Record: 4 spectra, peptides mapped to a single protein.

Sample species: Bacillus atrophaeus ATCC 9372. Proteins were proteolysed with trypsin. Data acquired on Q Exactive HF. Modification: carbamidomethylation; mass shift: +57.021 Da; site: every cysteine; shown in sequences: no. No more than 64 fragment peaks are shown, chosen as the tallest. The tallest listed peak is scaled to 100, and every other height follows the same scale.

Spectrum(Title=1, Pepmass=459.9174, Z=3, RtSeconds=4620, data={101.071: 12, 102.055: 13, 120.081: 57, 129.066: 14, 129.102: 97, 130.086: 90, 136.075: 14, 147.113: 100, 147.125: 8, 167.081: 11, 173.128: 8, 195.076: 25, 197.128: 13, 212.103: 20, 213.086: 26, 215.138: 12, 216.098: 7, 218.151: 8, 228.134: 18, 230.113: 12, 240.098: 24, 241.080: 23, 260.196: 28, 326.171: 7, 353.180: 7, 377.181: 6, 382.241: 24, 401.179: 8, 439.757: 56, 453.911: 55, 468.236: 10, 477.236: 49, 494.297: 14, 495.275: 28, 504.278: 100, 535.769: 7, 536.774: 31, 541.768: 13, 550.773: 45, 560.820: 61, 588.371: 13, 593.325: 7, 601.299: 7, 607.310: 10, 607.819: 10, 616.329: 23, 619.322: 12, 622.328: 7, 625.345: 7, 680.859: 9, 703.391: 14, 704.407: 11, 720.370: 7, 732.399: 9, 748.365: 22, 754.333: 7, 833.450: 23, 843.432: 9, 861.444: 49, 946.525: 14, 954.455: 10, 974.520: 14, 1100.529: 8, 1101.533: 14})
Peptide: QEIEDRISFLK
Estimated probability: 0.99
Annotation:
504.278,y_8(2+)
147.113,y_1
129.102,y_1-H2O
130.086,y_1-NH3
560.820,y_9(2+)
120.081,imm F
439.757,y_7(2+)
453.911,precursor-H2O(3+)
477.236,b_8-H2O(2+)
550.773,b_9-H2O(2+)
260.196,y_2
495.275,y_8-H2O(2+)
382.241,y_6(2+)
240.098,b_2-H2O
241.080,b_2-NH3
494.297,y_4
102.055,imm E
230.113,a_2
101.071,a_1
954.455,b_8-NH3
607.310,b_10-H2O(2+)
1100.529,b_9-H2O
401.179,internal EDR
754.333,b_6-NH3
625.345,y_10(2+)
353.180,b_3-H2O
377.181,b_6-H2O(2+)

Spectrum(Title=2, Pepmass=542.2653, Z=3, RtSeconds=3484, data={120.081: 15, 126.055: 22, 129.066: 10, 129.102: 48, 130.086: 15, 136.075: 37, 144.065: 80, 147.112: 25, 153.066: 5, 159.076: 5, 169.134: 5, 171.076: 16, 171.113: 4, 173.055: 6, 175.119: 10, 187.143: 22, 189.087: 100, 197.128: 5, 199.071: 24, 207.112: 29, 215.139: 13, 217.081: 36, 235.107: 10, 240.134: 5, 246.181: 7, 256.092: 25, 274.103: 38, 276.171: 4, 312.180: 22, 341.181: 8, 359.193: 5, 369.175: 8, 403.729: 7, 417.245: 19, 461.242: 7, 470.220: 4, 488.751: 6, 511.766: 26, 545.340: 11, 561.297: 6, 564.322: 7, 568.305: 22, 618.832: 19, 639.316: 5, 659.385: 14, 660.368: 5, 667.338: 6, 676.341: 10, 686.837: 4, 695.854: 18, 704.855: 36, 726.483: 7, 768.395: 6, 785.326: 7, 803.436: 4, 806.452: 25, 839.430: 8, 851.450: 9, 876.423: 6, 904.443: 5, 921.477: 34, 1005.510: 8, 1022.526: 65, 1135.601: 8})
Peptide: DTGDTLTDFNKGNVK
Estimated probability: 0.99
Annotation:
189.087,a_2
1022.526,y_9
129.102,y_1-H2O
274.103,b_3
704.855,y_13(2+)
217.081,b_2
921.477,y_8
511.766,y_9(2+)
256.092,b_3-H2O
806.452,y_7
147.112,y_1
199.071,b_2-H2O
187.143,internal TL-CO
568.305,y_10(2+)
618.832,y_11(2+)
417.245,y_4
695.854,y_13-H2O(2+)
120.081,imm F
130.086,y_1-NH3
659.385,y_6
215.139,internal TL
545.340,y_5
676.341,y_12(2+)
1135.601,y_10
246.181,y_2
461.242,y_8(2+)
403.729,y_7(2+)
667.338,y_12-H2O(2+)
173.055,internal GD
904.443,y_8-NH3
197.128,internal TL-H2O
159.076,internal TG

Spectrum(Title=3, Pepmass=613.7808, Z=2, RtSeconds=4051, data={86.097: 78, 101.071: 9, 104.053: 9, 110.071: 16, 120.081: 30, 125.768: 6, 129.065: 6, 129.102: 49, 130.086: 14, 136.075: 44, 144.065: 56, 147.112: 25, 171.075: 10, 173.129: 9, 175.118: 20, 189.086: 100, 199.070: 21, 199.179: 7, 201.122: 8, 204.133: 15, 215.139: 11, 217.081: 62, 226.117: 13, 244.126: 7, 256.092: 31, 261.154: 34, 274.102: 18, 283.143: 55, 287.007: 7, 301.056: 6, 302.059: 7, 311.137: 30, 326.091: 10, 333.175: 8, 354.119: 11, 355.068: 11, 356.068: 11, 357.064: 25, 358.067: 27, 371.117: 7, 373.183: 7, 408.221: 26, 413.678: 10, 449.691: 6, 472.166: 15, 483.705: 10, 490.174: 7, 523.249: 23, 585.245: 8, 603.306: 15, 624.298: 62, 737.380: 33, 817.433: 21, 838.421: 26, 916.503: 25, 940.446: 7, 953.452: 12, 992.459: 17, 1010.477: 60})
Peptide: DTGDTLTDFNK
Estimated probability: 0.99
Annotation:
189.086,a_2
86.097,imm L/I
217.081,b_2
624.298,y_5
1010.477,y_9
129.102,y_1-H2O
261.154,y_2
737.380,y_6
256.092,b_3-H2O
120.081,imm F
408.221,y_3
838.421,y_7
147.112,y_1
523.249,y_4
199.070,b_2-H2O
274.102,b_3
992.459,y_9-H2O
472.166,b_5-H2O
130.086,y_1-NH3
953.452,y_8
215.139,internal TL
585.245,b_6-H2O
490.174,b_5
244.126,y_2-NH3
371.117,b_4-H2O

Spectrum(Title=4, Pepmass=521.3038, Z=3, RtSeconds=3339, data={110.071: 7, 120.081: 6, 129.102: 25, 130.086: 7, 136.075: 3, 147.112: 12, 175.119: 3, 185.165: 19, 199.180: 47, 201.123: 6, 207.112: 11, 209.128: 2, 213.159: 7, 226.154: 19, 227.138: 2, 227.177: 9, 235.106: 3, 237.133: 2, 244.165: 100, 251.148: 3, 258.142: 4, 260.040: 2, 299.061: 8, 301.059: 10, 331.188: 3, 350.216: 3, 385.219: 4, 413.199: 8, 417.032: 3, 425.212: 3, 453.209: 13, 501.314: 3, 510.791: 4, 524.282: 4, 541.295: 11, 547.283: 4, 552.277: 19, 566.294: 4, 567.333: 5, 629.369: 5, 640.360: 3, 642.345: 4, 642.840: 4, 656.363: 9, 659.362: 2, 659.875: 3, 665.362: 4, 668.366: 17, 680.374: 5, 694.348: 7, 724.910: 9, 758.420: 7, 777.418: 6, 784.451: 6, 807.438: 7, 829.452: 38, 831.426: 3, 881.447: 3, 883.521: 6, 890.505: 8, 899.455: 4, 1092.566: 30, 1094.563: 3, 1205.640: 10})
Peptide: IISDLHVKPSIDPK
Estimated probability: 0.99
Annotation:
244.165,y_2
199.180,a_2
129.102,y_1-H2O
226.154,y_2-H2O
668.366,y_12(2+)
453.209,internal SDLH
147.112,y_1
541.295,y_5-H2O
656.363,y_6
227.177,b_2
724.910,y_13(2+)
110.071,imm H
130.086,y_1-NH3
784.451,y_7
201.123,internal IS
883.521,y_8
567.333,y_10(2+)
510.791,y_9(2+)
251.148,internal LH
350.216,internal LHV
331.188,b_6-H2O(2+)
659.875,b_12(2+)
659.362,y_12-H2O(2+)
227.138,y_2-NH3
237.133,internal HV

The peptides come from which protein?
NH(3)-dependent NAD(+) synthetase (nadE, A0ABN3ZMI8).

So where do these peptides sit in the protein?
IISDLHVKPSIDPK (7-20), QEIEDRISFLK (21-31), DTGDTLTDFNK (122-132), DTGDTLTDFNKGNVK (122-136).

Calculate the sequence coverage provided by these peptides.
They cover 15% of the protein, 40 of its 272 residues.